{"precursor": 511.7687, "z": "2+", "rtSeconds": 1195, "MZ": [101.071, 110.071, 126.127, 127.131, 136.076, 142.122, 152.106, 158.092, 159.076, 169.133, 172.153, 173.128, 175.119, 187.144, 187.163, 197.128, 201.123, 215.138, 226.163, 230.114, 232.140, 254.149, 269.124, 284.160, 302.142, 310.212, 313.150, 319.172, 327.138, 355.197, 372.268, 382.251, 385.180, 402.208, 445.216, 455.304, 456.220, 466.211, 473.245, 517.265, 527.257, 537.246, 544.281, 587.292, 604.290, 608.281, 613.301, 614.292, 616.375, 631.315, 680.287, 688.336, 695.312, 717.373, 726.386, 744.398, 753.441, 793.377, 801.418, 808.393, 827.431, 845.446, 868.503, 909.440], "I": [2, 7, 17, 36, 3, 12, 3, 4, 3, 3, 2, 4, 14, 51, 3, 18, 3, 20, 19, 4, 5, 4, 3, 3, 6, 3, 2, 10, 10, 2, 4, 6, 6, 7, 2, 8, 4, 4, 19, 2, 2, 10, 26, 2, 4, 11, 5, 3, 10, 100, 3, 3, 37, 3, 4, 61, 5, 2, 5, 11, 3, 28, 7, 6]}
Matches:
  ITISAAM[Oxidation]SGR (0.99)
Modifications: oxidation on M7; Elemental formula: C41H75N13O15S; Mass error: +0.2 ppm; Intensity explained: 67%; Bonds covered: 9 of 9; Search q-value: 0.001; Species: Actinosynnema pretiosum; Precursor neutral mass: 1021.523 Da
Explained peaks:
175.12 → y1
232.14 → y2
319.17 → y3
466.21 → y4
537.25 → y5
269.12 → y5 2+
608.28 → y6
695.31 → y7
808.39 → y8
909.44 → y9
215.14 → b2
158.09 → y1-NH3
302.14 → y3-NH3
402.21 → y4-CH4SO
473.25 → y5-CH4SO
544.28 → y6-CH4SO
631.32 → y7-CH4SO
744.40 → y8-CH4SO
845.45 → y9-CH4SO
197.13 → b2-H2O
310.21 → b3-H2O
187.14 → a2
230.11 → internal-SAA

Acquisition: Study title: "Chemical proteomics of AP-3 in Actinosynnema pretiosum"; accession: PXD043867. Material from Actinosynnema pretiosum was analysed. Mycelial lysate incubated with probe, UV 365 nm crosslinking, click to biotin-azide, streptavidin enrichment, on-bead trypsin digestion, TMT 126 (dead-YNE) / 127 (QG-YNE) labelling; nanoLC PepMap C18, Orbitrap Fusion Lumos. Sample details: strain: ATCC 31280; material: mycelium cell lysate; genotype: wild type; extract: photoaffinity probe pull-down, streptavidin enrichment; tmt mix: dead-YNE control probe (126) and QG-YNE AP-3 probe (127). The proteins underwent trypsin digestion. Instrument: Orbitrap Fusion Lumos; fragmentation: HCD.